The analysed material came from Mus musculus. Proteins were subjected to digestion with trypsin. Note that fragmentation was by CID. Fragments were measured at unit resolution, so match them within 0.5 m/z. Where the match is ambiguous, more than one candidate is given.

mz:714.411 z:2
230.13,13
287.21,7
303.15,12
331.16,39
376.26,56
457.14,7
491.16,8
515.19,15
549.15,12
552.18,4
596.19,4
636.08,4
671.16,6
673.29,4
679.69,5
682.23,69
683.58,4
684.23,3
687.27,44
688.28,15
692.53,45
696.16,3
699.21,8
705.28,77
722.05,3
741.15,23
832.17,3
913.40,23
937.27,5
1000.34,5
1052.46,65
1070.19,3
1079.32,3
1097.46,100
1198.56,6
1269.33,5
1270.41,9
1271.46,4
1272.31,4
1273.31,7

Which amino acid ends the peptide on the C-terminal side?
Lysine, symbol K.

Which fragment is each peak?
  376.26 y1+ +K(+229.16)
  491.16 y2+ +D
  687.27 y4+ +PV
  913.40 y6+ +PE
  457.14 y6++
  1000.34 y7+ +S
  1097.46 y8+ +P
  549.15 y8++
  331.16 b1+ +(+229.16)-T
  515.19 b3+ +PS
  741.15 b5+ +PE
  937.27 b7+ +PV
  1052.46 b8+ +D
  303.15 a1+
  705.28 precursor-H2O++
  688.28 y4+ isotope

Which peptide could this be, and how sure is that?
{"(+229.16)-TPSPEPVDK(+229.16)": 0.99}